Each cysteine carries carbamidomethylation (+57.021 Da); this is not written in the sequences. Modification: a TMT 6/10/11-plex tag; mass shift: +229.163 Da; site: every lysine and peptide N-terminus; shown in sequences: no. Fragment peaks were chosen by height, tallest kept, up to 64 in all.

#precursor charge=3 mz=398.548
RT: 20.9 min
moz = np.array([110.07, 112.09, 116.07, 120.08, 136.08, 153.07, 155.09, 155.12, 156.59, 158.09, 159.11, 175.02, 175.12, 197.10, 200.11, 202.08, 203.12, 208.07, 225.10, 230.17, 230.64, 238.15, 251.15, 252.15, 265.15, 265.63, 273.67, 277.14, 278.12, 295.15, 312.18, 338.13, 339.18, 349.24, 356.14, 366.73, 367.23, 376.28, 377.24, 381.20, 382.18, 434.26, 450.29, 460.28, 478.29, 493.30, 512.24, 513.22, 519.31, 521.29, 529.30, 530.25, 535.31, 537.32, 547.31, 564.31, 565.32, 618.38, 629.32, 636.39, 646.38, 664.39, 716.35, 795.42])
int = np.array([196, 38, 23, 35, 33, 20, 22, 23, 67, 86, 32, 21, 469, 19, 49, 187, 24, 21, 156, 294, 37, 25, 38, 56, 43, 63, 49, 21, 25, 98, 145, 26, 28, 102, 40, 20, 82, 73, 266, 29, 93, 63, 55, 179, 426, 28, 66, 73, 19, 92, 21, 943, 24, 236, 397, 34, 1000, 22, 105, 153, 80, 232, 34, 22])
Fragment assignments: 175.12 = y1 | 312.18 = y2 | 156.59 = y2++ | 200.11 = y3++ | 530.25 = y4 | 265.63 = y4++ | 629.32 = y5 | 716.35 = y6 | 377.24 = b1 | 478.29 = b2 | 565.32 = b3 | 664.39 = b4 | 795.42 = b5 | 158.09 = y1-NH3 | 295.15 = y2-NH3 | 381.20 = y3-H2O | 382.18 = y3-NH3 | 512.24 = y4-H2O | 513.22 = y4-NH3 | 460.28 = b2-H2O | 547.31 = b3-H2O | 646.38 = b4-H2O | 349.24 = a1 | 450.29 = a2 | 537.32 = a3 | 636.39 = a4 | 197.10 = internal SH-CO | 225.10 = internal SH | 338.13 = internal MSH-H2O | 356.14 = internal MSH | 110.07 = imm(H) | 112.09 = imm(R-NH3) | 120.08 = imm(F) | 230.17 = tag ion
Peptide call: FTSVMSHR (prob. 99%)
Modified residues: only the fixed ones
Formula: C49[13C]4H85N14[15N]O14S
Theoretical neutral mass: 1192.6226 Da
Bond coverage: 7 of 7
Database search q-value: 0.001
Stretches of unproven order: none

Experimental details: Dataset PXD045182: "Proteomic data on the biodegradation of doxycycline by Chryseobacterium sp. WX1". The material is from Chryseobacterium sp. P567. Sample conditions: strain: WX1; material: cells; time: 24 h; medium: doxycycline degradation medium. For digestion, trypsin was used. MS/MS on Orbitrap Exploris 480, fragmentation by HCD.